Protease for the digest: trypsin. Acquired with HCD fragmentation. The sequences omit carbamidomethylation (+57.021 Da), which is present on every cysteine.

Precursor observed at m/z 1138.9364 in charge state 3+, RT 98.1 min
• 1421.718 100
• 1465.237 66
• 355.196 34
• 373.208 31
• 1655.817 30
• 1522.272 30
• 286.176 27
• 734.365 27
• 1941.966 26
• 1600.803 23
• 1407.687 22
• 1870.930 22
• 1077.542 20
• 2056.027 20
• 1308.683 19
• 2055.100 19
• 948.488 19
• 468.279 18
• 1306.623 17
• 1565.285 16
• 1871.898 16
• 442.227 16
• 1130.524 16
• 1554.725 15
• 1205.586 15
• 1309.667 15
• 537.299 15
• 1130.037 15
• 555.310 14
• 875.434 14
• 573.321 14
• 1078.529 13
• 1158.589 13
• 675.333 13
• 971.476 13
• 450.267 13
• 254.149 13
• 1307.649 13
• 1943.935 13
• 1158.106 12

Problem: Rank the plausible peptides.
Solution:
1) TLASLSPETSLFIIASKTFTTQETITNAETAK (confidence 0.99)

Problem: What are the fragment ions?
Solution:
m/z 286.176: b3
m/z 355.196: b4-H2O
m/z 373.208: b4
m/z 468.279: b5-H2O
m/z 555.310: b6-H2O
m/z 573.321: b6
m/z 675.333: PETSLF internal
m/z 734.365: y7
m/z 948.488: y9
m/z 971.476: y18²⁺
m/z 1077.542: y10
m/z 1158.106: y21²⁺
m/z 1205.586: y11
m/z 1306.623: y12
m/z 1308.683: y24²⁺
m/z 1407.687: y13
m/z 1421.718: y26²⁺
m/z 1465.237: y27²⁺
m/z 1554.725: y14
m/z 1565.285: y29²⁺
m/z 1600.803: y30²⁺
m/z 1655.817: y15
m/z 1870.930: y17
m/z 1941.966: y18
m/z 2055.100: y19

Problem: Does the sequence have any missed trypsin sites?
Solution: No cut occurred after K17, so the count is 1.

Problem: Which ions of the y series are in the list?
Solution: y7, y9, y10, y11, y12, y13, y14, y15, y17, y18, y19, y21, y24, y26, y27, y29 and y30.

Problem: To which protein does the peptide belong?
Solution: Glucose-6-phosphate isomerase (Gpi, P06745), residues 195 to 226 (shared; other genes: 1).

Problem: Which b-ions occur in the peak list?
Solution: b3, b4 and b6.